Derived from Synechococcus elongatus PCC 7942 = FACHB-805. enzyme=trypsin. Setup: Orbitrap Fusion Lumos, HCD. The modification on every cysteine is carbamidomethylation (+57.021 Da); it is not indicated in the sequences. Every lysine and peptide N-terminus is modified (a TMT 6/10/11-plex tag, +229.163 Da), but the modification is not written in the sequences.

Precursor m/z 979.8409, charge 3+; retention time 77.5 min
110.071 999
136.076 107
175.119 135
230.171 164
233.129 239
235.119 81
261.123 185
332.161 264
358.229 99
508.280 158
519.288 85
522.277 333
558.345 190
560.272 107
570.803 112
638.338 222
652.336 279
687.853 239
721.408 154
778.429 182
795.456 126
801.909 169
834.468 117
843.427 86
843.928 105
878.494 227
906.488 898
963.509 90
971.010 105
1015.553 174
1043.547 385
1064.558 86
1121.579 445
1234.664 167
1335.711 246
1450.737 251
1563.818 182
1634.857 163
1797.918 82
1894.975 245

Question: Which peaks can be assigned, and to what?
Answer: 110.071: Imm-H | 136.076: Imm-Y | 175.119: y1 | 230.171: whole tag | 233.129: internal PY-CO | 235.119: internal HP | 261.123: internal PY | 332.161: internal PYA | 358.229: b1 | 519.288: y5 | 522.277: b7^2 | 558.345: b3 | 560.272: internal PYALD | 570.803: b8^2 | 652.336: b9^2 | 687.853: b10^2 | 721.408: b4 | 778.429: b5 | 801.909: b12^2 | 834.468: y8 | 843.427: b13-H2O^2 | 843.928: b13-H2O^2 isotope | 878.494: a6 | 906.488: b6 | 963.509: y9 | 1015.553: a7 | 1043.547: b7 | 1064.558: y10 | 1121.579: y11 | 1234.664: y12 | 1335.711: y13 | 1450.737: y14 | 1563.818: y15 | 1634.857: y16 | 1797.918: y17 | 1894.975: y18

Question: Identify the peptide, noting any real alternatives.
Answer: QSLYGQHPYALDTLGTETTLGSLSR [high]

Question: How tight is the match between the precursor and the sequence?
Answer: Error in ppm: -2.5 (calculated m/z 979.8434).

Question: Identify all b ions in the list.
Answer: b1, b3, b4, b5, b6, b7, b8, b9, b10 and b12.